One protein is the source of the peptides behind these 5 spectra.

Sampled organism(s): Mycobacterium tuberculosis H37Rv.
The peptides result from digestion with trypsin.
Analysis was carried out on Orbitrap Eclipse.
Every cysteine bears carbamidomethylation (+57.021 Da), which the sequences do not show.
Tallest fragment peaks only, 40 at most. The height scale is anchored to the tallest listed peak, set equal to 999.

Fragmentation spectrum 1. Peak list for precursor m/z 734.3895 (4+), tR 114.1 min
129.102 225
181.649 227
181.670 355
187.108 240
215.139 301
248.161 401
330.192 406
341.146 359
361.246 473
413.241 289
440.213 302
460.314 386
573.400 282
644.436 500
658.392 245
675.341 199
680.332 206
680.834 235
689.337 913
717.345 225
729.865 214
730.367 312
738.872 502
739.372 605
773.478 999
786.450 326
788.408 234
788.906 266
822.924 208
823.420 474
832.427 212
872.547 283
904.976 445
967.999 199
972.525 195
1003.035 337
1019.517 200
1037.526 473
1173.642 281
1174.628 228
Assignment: ELSIKHDVDPNEVVSVGDEVEALVLTK - very strong
Ion assignments: y1-H2O (129.102) | internal VS (187.108) | a2 (215.139) | y2 (248.161) | internal PNE (341.146) | y3 (361.246) | internal VEAL (413.241) | internal PNEV (440.213) | y4 (460.314) | y5 (573.400) | y6 (644.436) | b12-H2O++ (680.332) | b12-H2O++ M+1 (680.834) | b12++ (689.337) | b13-H2O++ (729.865) | b13-H2O++ M+1 (730.367) | b13++ (738.872) | b13++ M+1 (739.372) | y7 (773.478) | b14++ (788.408) | b14++ M+1 (788.906) | b15-H2O++ (822.924) | y8 (872.547) | b9-H2O (1019.517) | b9 (1037.526) | y11 (1173.642)

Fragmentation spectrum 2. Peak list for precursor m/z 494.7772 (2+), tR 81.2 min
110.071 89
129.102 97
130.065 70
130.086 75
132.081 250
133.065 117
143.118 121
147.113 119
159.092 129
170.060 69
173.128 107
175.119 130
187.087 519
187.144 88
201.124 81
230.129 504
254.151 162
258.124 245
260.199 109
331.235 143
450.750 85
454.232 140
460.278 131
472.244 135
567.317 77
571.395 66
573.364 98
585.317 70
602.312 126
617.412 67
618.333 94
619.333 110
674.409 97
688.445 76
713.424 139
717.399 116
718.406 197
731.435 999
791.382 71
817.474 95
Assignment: AWGTIEALK - very strong
Ion assignments: y1-H2O (129.102) | y1-NH3 (130.086) | y1 (147.113) | imm W (159.092) | a2 (230.129) | b2 (258.124) | y2 (260.199) | y3 (331.235) | y8-NH3++ (450.750) | y4 (460.278) | y5 (573.364) | y6 (674.409) | y7-H2O (713.424) | y7 (731.435)

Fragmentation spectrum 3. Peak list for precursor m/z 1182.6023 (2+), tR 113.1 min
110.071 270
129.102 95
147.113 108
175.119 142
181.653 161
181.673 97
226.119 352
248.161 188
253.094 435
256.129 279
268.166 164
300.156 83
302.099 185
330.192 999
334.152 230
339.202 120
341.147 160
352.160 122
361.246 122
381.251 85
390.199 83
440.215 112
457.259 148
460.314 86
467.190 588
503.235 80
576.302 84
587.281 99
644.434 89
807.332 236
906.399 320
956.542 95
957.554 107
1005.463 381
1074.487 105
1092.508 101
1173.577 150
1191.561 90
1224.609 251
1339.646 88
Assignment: HDVDPNEVVSVGDEVEALVLTK - very strong
Ion assignments: imm H (110.071) | y1-H2O (129.102) | y1 (147.113) | y2 (248.161) | b2 (253.094) | internal VEA (300.156) | internal GDE (302.099) | b3-H2O (334.152) | internal PNE (341.147) | b3 (352.160) | y3 (361.246) | internal PNEV (440.215) | y4 (460.314) | b4 (467.190) | b11-H2O++ (587.281) | y6 (644.434) | b7 (807.332) | b8 (906.399) | b9 (1005.463) | b10-H2O (1074.487) | b10 (1092.508) | b11 (1191.561)

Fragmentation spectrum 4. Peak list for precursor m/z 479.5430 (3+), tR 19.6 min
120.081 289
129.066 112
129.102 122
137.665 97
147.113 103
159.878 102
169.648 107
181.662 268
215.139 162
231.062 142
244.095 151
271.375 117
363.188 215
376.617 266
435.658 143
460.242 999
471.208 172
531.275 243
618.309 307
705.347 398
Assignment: GADDQSSASSAPSEK - very strong
Ion assignments: b2 (129.066) | y1-H2O (129.102) | y1 (147.113) | internal DD (231.062) | b3 (244.095) | y3 (363.188) | y4 (460.242) | y5 (531.275) | y6 (618.309) | y7 (705.347)

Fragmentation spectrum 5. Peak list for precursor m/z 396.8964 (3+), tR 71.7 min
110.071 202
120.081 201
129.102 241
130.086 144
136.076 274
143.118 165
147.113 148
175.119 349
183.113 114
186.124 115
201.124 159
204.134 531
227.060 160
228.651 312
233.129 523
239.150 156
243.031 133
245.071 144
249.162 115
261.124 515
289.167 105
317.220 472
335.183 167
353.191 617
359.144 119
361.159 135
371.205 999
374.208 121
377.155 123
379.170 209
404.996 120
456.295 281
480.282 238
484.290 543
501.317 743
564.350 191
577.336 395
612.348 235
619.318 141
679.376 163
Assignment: VRDLQPYIGK - very strong
Ion assignments: b2-NH3++ (120.081) | y1-H2O (129.102) | y1-NH3 (130.086) | imm Y (136.076) | y1 (147.113) | y2-H2O (186.124) | y2 (204.134) | internal PY-CO (233.129) | b2-NH3 (239.150) | internal PY (261.124) | y3 (317.220) | b3-H2O (353.191) | b3 (371.205) | internal PYI (374.208) | a4 (456.295) | y4 (480.282) | b4 (484.290) | y5 (577.336) | b5 (612.348)

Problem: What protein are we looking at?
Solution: Small ribosomal subunit protein bS1 (rpsA, P9WH43).

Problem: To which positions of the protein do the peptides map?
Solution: ELSIKHDVDPNEVVSVGDEVEALVLTK (67-93), HDVDPNEVVSVGDEVEALVLTK (72-93), AWGTIEALK (112-120), VRDLQPYIGK (158-167), GADDQSSASSAPSEK (444-458).

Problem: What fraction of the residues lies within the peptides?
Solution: Out of 481 residues, 61; that is 13%.